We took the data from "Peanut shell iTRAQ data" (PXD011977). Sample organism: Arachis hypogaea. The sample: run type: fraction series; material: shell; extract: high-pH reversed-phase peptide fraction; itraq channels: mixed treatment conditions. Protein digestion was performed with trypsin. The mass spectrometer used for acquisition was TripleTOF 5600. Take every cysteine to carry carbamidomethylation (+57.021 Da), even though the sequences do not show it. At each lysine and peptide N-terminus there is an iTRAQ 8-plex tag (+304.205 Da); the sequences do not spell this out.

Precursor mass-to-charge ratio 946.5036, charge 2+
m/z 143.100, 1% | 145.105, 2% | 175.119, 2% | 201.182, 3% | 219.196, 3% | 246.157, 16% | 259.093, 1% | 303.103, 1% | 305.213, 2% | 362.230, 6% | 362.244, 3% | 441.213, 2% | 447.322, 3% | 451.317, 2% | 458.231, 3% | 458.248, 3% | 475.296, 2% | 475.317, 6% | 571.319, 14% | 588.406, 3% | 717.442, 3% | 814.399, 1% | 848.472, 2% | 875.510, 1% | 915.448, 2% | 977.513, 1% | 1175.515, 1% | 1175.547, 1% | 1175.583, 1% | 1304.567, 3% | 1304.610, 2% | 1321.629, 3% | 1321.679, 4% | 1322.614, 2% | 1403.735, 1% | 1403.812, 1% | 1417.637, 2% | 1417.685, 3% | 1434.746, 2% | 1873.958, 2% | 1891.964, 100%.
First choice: GIIEMETQDIPDAR - 99%
Modified residues: only the fixed ones | Chemical formula: C73[13C]7H134N21[15N]O28S | Calculated monoisotopic mass: 1890.9664 Da | Precursor error: +13.9 ppm | Share of listed intensity explained: 83% | Bond coverage: 11 of 13 | Observed mass: 1890.993 Da
Fragment assignments:
mz,ion
175.119,y1
246.157,y2
458.231,y4
571.319,y5
814.399,y7
915.448,y8
1175.547,y10
1304.567,y11
1417.685,y12
362.230,b1
475.317,b2
588.406,b3
717.442,b4
848.472,b5
977.513,b6
1321.679,b9
1434.746,b10
441.213,y4-NH3
1304.610,b9-NH3
447.322,a2
1891.964,parent
305.213,tag ion